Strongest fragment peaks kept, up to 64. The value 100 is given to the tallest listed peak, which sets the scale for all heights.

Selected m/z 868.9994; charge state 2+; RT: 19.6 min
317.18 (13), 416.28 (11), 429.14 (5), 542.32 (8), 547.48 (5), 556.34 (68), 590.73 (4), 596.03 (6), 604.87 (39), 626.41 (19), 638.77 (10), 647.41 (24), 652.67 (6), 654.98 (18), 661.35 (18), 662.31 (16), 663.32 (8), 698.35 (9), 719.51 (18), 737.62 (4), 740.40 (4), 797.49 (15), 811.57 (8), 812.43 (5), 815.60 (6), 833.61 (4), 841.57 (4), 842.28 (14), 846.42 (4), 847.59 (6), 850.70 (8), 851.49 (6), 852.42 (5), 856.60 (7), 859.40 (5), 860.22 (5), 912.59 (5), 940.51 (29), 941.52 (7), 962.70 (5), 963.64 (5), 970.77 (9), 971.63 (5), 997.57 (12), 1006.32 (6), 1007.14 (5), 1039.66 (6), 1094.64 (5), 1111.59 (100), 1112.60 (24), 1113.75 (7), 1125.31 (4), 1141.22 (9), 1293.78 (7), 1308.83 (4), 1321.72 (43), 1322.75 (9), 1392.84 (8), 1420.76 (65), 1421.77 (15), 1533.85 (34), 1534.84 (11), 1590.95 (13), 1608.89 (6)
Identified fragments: y3 = 317.18, y4 = 416.28, y6 = 626.41, y7 = 740.40, y8 = 797.49, y10 = 1039.66, y12 = 1308.83, y12(2+) = 654.98, y13(2+) = 719.51, b3 = 429.14, b4 = 542.32, b5 = 698.35, b6 = 811.57, b7 = 940.51, b8 = 997.57, b9 = 1111.59, b9(2+) = 556.34, b10(2+) = 604.87, b11 = 1321.72, b11(2+) = 661.35, b12 = 1420.76, b13 = 1533.85, b14 = 1590.95, b9-NH3 = 1094.64, a7 = 912.59, a11 = 1293.78, p-H2O(2+) = 860.22, b6+i = 812.43, b7+i = 941.52, b9+i = 1112.60, b11+i = 1322.75, b12+i = 1421.77, b13+i = 1534.84
Match: [Carbamidomethyl]-IEEIRLEGNPIVLGK
Probability: 50%
Other candidates: IE[Carbamidomethyl]EIRLEGNPIVLGK (20%)
The fragments leave the site open.
Neutral mass: 1735.984 Da

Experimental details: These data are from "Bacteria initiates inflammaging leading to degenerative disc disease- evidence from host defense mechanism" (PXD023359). Origin (species): Homo sapiens. The sample: clinical group: herniated disc. The protein sample was treated with trypsin for digestion. For these measurements the instrument was LTQ Orbitrap Velos and fragmentation was done by CID. Fragments were measured at unit resolution, so match them within 0.5 m/z.